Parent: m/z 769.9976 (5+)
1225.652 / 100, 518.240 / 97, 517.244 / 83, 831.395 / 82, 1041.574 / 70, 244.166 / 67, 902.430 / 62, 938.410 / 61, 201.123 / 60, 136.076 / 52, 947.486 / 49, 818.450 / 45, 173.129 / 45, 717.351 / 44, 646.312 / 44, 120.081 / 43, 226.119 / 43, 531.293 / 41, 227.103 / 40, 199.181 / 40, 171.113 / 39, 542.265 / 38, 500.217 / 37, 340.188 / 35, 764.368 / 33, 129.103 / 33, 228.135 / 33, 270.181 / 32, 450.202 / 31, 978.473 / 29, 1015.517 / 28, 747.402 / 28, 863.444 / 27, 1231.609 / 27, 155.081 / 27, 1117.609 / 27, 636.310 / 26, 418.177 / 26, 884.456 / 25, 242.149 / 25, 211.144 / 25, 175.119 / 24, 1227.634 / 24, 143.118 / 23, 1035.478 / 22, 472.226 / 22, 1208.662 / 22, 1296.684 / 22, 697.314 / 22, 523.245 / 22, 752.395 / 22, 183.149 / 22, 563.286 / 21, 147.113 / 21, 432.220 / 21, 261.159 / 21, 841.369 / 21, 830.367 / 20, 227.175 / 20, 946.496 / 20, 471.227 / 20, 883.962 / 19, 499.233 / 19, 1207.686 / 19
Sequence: ATMNVPAGPAGGQQVDLASVLTPEIMAPILANADVQER picked at isotope +1
Reliability: 0.90
Mods: none; Formula: C165H274N46O55S2; Calculated monoisotopic mass: 3843.9499 Da; Matched intensity: 37%; Species: Homo sapiens; Order not fixed by the main ion series: A1-N4, P6-T22, P23-M26, P28-I29, Q36-E37
Fragment matches: 155.081 b2-H2O, 175.119 y1, 226.119 internal-PAG, 340.188 internal-PEI, 418.177 b4, 432.220 y3, 471.227 internal-PEIM, 499.233 b5-H2O, 500.217 b5-NH3, 517.244 b5, 531.293 y4, 542.265 internal-PEIMA, 646.312 y5, 717.351 y6, 831.395 y7, 883.962 y16^2+, 884.456 y16^2+ 13C, 902.430 y8, 1015.517 y9, 1225.652 y11, 1296.684 y12

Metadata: The sample under study is from Homo sapiens. Fragmentation used: HCD.